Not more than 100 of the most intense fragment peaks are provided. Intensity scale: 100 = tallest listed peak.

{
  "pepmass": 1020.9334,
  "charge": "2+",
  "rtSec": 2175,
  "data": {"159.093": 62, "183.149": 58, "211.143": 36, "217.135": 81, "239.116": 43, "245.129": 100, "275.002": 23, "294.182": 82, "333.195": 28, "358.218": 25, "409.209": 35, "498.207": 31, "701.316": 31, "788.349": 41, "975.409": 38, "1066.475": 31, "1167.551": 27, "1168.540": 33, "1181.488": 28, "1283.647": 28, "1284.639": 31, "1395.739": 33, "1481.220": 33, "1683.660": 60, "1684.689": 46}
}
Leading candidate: FPLSGENDDFMSYEDFK
Conf.: 0.99
PTMs: none
Calculated mass: 2039.8459 Da
Precursor error: +3.1 ppm
Matched intensity: 58%
Bond coverage: 8 of 16
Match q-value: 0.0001
Labelled peaks: [(183.149, "int(PL-CO)"), (211.143, "int(PL)"), (217.135, "a2"), (245.129, "b2"), (294.182, "y2"), (358.218, "b3"), (409.209, "y3"), (701.316, "y5"), (788.349, "y6"), (975.409, "b9"), (1181.488, "y9"), (1683.660, "y14")]

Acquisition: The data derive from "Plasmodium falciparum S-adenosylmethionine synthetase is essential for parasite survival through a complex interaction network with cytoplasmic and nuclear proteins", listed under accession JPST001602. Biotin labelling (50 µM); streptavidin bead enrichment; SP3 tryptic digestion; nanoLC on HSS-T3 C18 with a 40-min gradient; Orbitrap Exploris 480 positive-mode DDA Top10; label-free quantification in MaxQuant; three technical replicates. Experimental condition: organism: Plasmodium falciparum; strain: NF54; extract: streptavidin pull-down of biotinylated proteins; method: nanoLC-MS/MS Orbitrap Exploris 480 DDA positive mode. The peptides come from proteins digested with trypsin. Spectra were acquired by HCD fragmentation.